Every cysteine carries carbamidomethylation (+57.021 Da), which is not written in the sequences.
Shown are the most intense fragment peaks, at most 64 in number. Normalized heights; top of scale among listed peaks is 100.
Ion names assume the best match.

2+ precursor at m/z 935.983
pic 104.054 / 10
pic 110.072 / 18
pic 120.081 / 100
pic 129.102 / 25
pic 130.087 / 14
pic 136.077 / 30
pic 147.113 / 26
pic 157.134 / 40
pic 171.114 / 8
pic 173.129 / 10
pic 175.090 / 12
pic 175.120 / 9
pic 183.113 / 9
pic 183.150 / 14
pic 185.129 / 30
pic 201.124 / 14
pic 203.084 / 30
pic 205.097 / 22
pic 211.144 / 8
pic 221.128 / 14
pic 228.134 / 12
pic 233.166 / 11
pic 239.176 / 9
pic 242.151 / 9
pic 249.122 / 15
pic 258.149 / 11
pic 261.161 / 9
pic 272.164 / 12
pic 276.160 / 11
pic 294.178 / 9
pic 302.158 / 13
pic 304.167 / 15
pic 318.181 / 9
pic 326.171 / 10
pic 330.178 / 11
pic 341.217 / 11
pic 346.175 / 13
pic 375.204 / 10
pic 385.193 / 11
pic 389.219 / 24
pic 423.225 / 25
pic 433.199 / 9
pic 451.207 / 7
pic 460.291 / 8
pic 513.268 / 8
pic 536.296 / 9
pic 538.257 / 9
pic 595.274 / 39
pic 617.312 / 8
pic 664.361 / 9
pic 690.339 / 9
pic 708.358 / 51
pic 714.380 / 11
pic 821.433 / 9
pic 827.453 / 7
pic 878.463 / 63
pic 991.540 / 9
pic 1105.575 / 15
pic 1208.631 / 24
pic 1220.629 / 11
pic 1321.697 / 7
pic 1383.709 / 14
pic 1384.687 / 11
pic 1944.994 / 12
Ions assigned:
147.113 → y1 +K
276.160 → y2 +E
423.225 → y3 +F
538.257 → y4 +D
595.274 → y5 +G
708.358 → y6 +L
821.433 → y7 +I
878.463 → y8 +G
991.540 → y9 +I
1105.575 → y10 +N
1220.629 → y11 +D
185.129 → b2 +AL
389.219 → b4 +FG
129.102 → y1-H2O
130.087 → y1-NH3
258.149 → y2-H2O
690.339 → y6-H2O
157.134 → a2
171.114 → internal IG
205.097 → internal FG
228.134 → internal NI
233.166 → internal LF-CO
261.161 → internal LF
304.167 → internal FGV
318.181 → internal LFG
341.217 → internal GILG
120.081 → F immonium
136.077 → Y immonium
Best match: ALFGVYDNIGILGDFEK
Chance of being right: 99%
Other candidates: none in contention
Modifications: none | Molecular formula: C88H131N19O26 | Monoisotopic mass: 1869.9513 Da | Explained intensity: 61% | Bond coverage: 13 of 16 | Source protein: Large ribosomal subunit protein mL51 (Mrpl51, A0ABK0LVP0) | Protein's organism: Rattus norvegicus | Neutral mass: 1869.951 Da | Residues whose order the peaks leave open: A1-L2, F3-G4, V5-Y6

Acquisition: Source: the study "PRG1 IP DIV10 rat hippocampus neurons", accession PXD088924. Biological source: Rattus norvegicus. The proteins had been digested by trypsin. The experiment used Q Exactive HF-X as its mass spectrometer. Peaks come from MaxQuant's processed lists, in which most multiply charged fragments are given as 1+.